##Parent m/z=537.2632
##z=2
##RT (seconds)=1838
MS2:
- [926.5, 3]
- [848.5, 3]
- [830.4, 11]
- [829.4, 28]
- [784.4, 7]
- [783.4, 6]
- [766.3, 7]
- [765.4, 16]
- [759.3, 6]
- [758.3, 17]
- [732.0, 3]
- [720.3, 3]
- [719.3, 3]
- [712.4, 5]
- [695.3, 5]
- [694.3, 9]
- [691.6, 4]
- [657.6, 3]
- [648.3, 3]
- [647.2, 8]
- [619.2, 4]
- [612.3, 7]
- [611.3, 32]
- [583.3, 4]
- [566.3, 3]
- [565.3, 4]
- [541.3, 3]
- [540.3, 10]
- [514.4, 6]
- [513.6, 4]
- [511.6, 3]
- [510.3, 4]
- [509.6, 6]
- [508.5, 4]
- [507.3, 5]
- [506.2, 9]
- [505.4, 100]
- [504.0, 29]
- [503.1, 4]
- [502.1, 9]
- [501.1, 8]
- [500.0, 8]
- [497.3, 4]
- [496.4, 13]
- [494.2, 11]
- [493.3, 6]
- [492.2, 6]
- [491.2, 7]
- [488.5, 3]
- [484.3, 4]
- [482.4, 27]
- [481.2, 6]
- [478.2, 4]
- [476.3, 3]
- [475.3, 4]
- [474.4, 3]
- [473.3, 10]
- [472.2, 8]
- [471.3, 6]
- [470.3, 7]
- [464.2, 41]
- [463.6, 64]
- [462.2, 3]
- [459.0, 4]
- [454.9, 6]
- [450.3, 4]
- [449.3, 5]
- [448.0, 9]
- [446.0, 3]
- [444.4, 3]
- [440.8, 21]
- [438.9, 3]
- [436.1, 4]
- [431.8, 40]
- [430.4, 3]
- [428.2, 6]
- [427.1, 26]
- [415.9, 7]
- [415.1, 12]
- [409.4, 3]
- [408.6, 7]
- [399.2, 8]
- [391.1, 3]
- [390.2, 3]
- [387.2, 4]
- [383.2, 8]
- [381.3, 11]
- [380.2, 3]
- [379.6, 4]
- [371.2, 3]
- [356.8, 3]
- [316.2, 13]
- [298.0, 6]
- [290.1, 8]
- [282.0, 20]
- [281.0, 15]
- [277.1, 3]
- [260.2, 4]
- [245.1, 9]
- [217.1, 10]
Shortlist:
  FPAM[Oxidation]AIHS[Formyl]R (confidence 85%)
Modified residues: oxidation on M4 and formylation on S8
Molecular formula: C47H72N14O13S
Precursor error: -0.5 ppm
Share of listed intensity explained: 28%
Backbone bonds with an ion: 7 of 8
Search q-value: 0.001
Protein's organism: Trypanosoma cruzi
Stretches of unproven order: S8-R9
Annotation: 463.6 y(8)^2, 611.3 y(5), 829.4 y(7), 427.1 y(3), 758.3 y(6), 316.2 b(3), 415.1 y(7)^2, 830.4 y(7) M+1, 540.3 y(4), 217.1 a(2), 245.1 b(2), 290.1 y(2), 612.3 y(5) M+1, 784.4 b(7), 759.3 y(6) M+1, 428.2 y(3) M+1, 926.5 y(8), 541.3 y(4) M+1

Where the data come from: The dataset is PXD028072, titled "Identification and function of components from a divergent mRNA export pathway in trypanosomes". The sample derives from Trypanosoma cruzi Dm28c. Sample conditions: strain: Dm28c; treatment: pull-down bait TcSub2. The proteins had been digested by trypsin. Recorded on LTQ Orbitrap XL ETD. Expect fragment mass errors of up to 0.5 m/z.